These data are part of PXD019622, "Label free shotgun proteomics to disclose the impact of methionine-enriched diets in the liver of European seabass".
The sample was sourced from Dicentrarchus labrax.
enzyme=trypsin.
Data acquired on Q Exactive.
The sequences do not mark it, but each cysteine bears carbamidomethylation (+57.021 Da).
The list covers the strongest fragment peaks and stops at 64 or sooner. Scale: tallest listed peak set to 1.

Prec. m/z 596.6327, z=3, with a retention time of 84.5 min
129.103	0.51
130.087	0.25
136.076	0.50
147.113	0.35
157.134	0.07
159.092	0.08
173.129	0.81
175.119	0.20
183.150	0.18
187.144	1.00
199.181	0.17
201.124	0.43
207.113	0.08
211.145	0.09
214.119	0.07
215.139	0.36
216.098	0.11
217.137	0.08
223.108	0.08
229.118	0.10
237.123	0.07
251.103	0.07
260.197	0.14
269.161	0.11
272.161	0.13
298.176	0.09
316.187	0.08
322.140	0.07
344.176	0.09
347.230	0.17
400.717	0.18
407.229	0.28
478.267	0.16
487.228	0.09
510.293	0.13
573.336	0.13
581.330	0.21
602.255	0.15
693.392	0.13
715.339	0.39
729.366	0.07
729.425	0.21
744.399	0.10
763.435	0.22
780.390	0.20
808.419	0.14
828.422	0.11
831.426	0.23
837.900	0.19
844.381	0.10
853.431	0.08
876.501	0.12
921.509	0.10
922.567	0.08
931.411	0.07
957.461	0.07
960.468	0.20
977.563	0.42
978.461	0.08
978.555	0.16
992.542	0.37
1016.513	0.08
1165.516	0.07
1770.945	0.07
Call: IDSRNELESYAYSLK (99%)
Modifications: none
Monoisotopic mass: 1786.8737 Da
Precursor error: +1.4 ppm
Bonds covered: 11 of 14
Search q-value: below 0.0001
Measured neutral mass: 1786.876 Da
Residues the ladder does not order: S3-E6
Annotation: 129.103 y1-H2O, 130.087 y1-NH3, 136.076 imm. Y, 147.113 y1, 201.124 a2, 229.118 b2, 260.197 y2, 322.140 int. SYA, 347.230 y3, 487.228 int. SRNE, 510.293 y4, 581.330 y5, 715.339 b6, 744.399 y6, 780.390 y13 2+, 828.422 b7, 831.426 y7, 837.900 y14 2+, 957.461 b8, 960.468 y8